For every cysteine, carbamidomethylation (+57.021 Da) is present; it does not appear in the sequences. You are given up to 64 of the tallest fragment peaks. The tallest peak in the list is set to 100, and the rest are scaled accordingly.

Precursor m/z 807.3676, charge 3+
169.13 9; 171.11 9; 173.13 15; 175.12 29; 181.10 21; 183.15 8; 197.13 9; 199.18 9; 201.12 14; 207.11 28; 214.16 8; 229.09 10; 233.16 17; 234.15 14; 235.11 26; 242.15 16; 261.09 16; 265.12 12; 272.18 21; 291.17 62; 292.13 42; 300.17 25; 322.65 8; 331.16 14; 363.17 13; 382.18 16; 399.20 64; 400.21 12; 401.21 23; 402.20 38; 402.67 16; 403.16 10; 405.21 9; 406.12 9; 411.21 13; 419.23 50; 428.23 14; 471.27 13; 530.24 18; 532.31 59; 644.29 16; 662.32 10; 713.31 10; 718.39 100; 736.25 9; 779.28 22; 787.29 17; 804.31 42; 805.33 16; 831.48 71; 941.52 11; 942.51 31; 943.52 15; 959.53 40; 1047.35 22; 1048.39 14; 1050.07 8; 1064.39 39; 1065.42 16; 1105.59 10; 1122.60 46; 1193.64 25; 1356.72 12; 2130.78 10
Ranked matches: {"(+42.01)-NNKMNCMEYAYQLWLQGSK": 0.50, "NNK(+42.01)MNCMEYAYQLWLQGSK": 0.40}
These differ only in where the modification sits.
Measured neutral mass: 2419.081 Da
Ions assigned for the leading candidate:
  207.11 int YA-CO
  214.16 int QL-CO
  234.15 y2
  235.11 int YA
  242.15 int QL
  261.09 int ME
  272.18 int LW-CO
  291.17 y3
  292.13 int YQ
  300.17 int LW
  322.65 b5²⁺
  363.17 int AYQ
  382.18 b3-NH3
  399.20 b3
  401.21 y4-H2O
  402.20 y4-NH3
  402.67 b6²⁺
  405.21 int YQL
  406.12 int MNC
  419.23 y4
  428.23 int QLW
  471.27 y8-H2O²⁺
  530.24 b4
  532.31 y5
  644.29 b5
  718.39 y6
  787.29 b6-NH3
  804.31 b6
  831.48 y7
  941.52 y8-H2O
  942.51 y8-NH3
  959.53 y8
  1064.39 b8
  1122.60 y9
  1193.64 y10

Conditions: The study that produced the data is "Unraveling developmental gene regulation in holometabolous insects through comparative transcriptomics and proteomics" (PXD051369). organism=Bombyx mori. Recorded for this sample: material: whole animal; time: egg, freshly laid (white); stage: egg. The protease used was trypsin. Peptides were fragmented with HCD and the spectra were recorded on Orbitrap Exploris 480.